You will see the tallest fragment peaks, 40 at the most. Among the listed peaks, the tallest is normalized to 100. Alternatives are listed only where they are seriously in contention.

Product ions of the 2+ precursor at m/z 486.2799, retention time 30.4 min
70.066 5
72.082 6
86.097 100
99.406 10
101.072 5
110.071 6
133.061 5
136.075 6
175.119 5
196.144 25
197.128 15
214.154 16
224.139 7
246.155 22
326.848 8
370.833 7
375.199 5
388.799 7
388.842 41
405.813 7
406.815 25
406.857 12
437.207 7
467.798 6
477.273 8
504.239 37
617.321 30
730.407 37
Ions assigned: 175.119 [y1 +R], 246.155 [y2 +A], 375.199 [y3 +E], 504.239 [y4 +E], 617.321 [y5 +I], 730.407 [y6 +L], 224.139 [b2-H2O], 101.072 [a1], 214.154 [a2], 477.273 [prec-H2O++], 86.097 [Imm-L/I]
Matches:
* QLLIEEAR	0.99
Modified residues: none; Precursor error: +0.5 ppm; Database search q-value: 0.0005; Precursor neutral mass: 970.545 Da; Residues whose order the peaks leave open: Q1-L2

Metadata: The sample was prepared from Xenopus laevis. Proteins were digested with trypsin. Analysis was carried out on Q Exactive Plus.